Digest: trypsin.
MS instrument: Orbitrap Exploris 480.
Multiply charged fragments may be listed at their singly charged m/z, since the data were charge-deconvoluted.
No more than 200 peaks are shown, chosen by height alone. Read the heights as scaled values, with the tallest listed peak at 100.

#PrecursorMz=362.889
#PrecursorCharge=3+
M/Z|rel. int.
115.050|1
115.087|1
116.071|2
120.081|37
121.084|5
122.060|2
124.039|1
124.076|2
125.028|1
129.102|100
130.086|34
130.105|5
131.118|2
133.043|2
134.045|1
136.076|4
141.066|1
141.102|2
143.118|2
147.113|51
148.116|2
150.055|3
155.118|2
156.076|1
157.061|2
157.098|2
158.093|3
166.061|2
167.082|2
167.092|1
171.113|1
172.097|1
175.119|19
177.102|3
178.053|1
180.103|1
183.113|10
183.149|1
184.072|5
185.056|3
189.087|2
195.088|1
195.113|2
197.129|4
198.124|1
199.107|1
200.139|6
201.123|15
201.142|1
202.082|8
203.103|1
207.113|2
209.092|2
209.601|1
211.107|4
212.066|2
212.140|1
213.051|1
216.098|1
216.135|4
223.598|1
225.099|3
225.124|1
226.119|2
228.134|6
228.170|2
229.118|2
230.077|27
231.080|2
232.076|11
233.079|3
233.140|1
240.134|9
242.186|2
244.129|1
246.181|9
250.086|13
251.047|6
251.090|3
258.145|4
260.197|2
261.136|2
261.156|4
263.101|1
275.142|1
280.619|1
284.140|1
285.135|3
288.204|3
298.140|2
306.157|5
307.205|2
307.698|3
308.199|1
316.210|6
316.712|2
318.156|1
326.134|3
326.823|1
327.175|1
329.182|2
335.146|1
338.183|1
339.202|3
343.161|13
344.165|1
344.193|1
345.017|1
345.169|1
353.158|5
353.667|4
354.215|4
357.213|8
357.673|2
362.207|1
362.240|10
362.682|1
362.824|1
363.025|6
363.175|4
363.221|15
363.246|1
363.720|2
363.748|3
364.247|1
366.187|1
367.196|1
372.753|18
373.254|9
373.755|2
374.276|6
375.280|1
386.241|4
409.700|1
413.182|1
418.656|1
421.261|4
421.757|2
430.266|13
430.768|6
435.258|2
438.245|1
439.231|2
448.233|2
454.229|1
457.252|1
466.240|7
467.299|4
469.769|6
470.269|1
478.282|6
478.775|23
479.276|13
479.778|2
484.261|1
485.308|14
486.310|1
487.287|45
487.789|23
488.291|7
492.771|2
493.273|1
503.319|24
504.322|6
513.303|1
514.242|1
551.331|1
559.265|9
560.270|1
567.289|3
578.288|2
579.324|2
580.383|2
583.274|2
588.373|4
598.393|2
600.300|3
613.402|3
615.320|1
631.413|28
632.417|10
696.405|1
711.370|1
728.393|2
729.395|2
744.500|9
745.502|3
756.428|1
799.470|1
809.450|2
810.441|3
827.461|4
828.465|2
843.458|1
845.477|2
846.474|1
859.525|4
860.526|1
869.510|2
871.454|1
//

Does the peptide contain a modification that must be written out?
None to report.

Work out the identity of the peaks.
129.102 = y1-H2O; 147.113 = y1; 487.287 = y8²⁺; 130.086 = y1-NH3; 631.413 = y5; 230.077 = ND internal; 503.319 = y4; 478.775 = y8-NH3²⁺; 487.789 = y8²⁺ isotope; 372.753 = y6²⁺; 201.123 = DI-CO internal; 485.308 = y4-H2O; 343.161 = b3; 430.266 = y7²⁺; 479.276 = y8-NH3²⁺ isotope; 632.417 = y5 isotope; 373.254 = y6²⁺ isotope; 246.181 = y2; 744.500 = y6; 240.134 = KE-H2O internal; 202.082 = ND-CO internal; 357.213 = precursor-NH3³⁺; 488.291 = y8²⁺ 2nd isotope; 430.768 = y7²⁺ isotope; 228.134 = b2; 504.322 = y4 isotope; 200.139 = a2; 316.210 = y5²⁺; 374.276 = y3; 478.282 = y8-H2O²⁺; 130.105 = y1-H2O isotope; 859.525 = y7; 386.241 = KEK internal; 211.107 = b2-NH3; 258.145 = KE internal; 421.261 = y7-H2O²⁺; 745.502 = y6 isotope; 326.134 = b3-NH3; 307.698 = y5-NH3²⁺; 613.402 = y5-H2O; 148.116 = y1 isotope; 242.186 = IK internal; 479.778 = y8-NH3²⁺ 2nd isotope; 307.205 = y5-H2O²⁺; 231.080 = ND internal isotope; 229.118 = DI internal; 421.757 = y7-NH3²⁺; 373.755 = y6²⁺ 2nd isotope; 228.170 = y2-H2O; 316.712 = y5²⁺ isotope; 201.142 = a2 isotope; 344.165 = b3 isotope; 486.310 = y4-H2O isotope; 375.280 = y3 isotope; 308.199 = y5-NH3²⁺ isotope; 860.526 = y7 isotope

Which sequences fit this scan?
1. LNDIKEKVK | secure

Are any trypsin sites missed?
2 in total, after K5 and K7.

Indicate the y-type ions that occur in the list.
y1, y2, y3, y4, y5, y6, y7 and y8.